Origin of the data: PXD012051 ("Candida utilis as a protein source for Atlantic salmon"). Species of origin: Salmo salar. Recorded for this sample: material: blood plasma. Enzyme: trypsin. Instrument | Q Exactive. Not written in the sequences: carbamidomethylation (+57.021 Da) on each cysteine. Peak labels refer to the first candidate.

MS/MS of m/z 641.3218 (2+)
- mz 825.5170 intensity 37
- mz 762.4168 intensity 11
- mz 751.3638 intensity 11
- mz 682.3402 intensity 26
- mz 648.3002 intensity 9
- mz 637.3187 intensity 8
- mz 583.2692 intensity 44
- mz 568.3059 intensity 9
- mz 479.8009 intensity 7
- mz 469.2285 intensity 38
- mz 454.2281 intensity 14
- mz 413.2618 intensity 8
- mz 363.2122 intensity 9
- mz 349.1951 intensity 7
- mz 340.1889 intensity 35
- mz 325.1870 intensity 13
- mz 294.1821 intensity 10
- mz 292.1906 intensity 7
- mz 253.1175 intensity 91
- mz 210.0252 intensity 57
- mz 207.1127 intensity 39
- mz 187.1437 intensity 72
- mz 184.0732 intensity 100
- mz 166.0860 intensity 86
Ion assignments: 166.0860 -> y1 | 253.1175 -> y2 | 325.1870 -> b3 | 454.2281 -> b4 | 583.2692 -> b5 | 682.3402 -> b6 | 751.3638 -> b7-H2O | 469.2285 -> PLEE internal
Candidate peptides: {"NPLEEVSFISF": "99%"}
Molecular formula: C60H88N12O19 | Monoisotopic mass: 1280.6289 Da | Mass error: +0.1 ppm | Bond coverage: 6 of 10 | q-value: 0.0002 | From protein: C3/C5 convertase (LOC106563698, A0A1S3L2E5) | Residues: 621-631 | Organism: Salmo salar | Neutral mass: 1280.629 Da | Residues whose order the peaks leave open: N1-L3, S7-I9